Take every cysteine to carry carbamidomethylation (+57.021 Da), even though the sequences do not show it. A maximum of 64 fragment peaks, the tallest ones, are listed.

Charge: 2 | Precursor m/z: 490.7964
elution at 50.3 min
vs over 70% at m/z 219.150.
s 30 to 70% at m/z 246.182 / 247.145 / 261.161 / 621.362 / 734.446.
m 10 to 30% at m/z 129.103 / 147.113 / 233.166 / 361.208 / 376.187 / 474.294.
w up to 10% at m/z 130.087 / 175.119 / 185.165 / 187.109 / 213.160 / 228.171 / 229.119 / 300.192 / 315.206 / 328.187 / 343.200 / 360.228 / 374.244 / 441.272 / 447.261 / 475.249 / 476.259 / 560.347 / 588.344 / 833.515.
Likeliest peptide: FVIFLDVK, 99%
Calculated mass: 979.5743 Da | Source protein: Alpha-crystallin A chain (CRYAA, P02489) | Protein positions: 71-78 | Organism: Homo sapiens | Measured neutral mass: 979.578 Da | Residues whose order the peaks leave open: none
Assignments: y1 (147.113), y2 (246.182), y3 (361.208), y4 (474.294), y5 (621.362), y6 (734.446), y7 (833.515), b2 (247.145), b3 (360.228), y1-18 (129.103), y1-17 (130.087), y2-18 (228.171), y3-18 (343.200), a2 (219.150), int VI-28 (185.165), int VI (213.160), int LD (229.119), int IF-28 (233.166), int IF (261.161), int LDV (328.187), int IFL (374.244), int FLD (376.187)

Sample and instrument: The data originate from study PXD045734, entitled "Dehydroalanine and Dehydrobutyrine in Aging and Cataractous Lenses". The sample was taken from Homo sapiens. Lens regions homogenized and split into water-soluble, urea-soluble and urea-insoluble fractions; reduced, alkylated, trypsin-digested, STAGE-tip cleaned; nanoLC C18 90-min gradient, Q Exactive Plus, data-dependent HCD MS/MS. The sample: material: lens fiber cells; extract: urea-insoluble fraction; lens region: outer nucleus. The enzyme used for digestion was trypsin. Peptides were fragmented with HCD.